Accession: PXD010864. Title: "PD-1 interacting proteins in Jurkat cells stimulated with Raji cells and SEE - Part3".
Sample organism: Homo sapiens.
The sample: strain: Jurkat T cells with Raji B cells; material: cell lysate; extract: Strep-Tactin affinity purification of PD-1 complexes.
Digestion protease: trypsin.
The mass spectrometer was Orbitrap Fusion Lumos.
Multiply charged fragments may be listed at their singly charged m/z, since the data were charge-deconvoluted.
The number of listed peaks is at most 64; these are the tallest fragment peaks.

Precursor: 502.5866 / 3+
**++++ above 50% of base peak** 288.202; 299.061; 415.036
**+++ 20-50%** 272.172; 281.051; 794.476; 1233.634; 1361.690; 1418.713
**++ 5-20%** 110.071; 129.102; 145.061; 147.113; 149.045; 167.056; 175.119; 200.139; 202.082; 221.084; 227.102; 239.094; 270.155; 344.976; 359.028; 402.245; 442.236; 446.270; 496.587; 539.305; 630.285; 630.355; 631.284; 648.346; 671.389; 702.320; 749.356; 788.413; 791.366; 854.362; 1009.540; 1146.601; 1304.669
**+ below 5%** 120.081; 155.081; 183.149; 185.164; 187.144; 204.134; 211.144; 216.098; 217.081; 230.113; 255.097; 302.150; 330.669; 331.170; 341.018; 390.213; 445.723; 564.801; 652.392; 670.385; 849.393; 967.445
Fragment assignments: 175.119 is y1+ +R | 288.202 is y2+ +L | 402.245 is y3+ +N | 539.305 is y4+ +H | 270.155 is y4++ | 652.392 is y5+ +I | 1009.540 is y8+ +S(fo)EL | 1146.601 is y9+ +H | 1233.634 is y10+ +S | 1304.669 is y11+ +A | 1361.690 is y12+ +G | 1418.713 is y13+ +G | 145.061 is b2+ +SG | 202.082 is b3+ +G | 854.362 is b9+ | 967.445 is b10+ +I | 564.801 is y9-H2O++ | 496.587 is prec-H2O+++ | 216.098 is internal GAS | 110.071 is imm(H)
Rank 1: SGGASHS(fo)ELIHNLR
Posterior probability: 85%
Next best: something unlisted (15%)
Elemental formula: C62H100N22O22
Monoisotopic mass: 1504.7383 Da
Precursor mass error: -0.2 ppm
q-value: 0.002
From protein: Protein-L-isoaspartate(D-aspartate) O-methyltransferase (PCMT1, P22061)
Species: Homo sapiens
Measured neutral mass: 1504.738 Da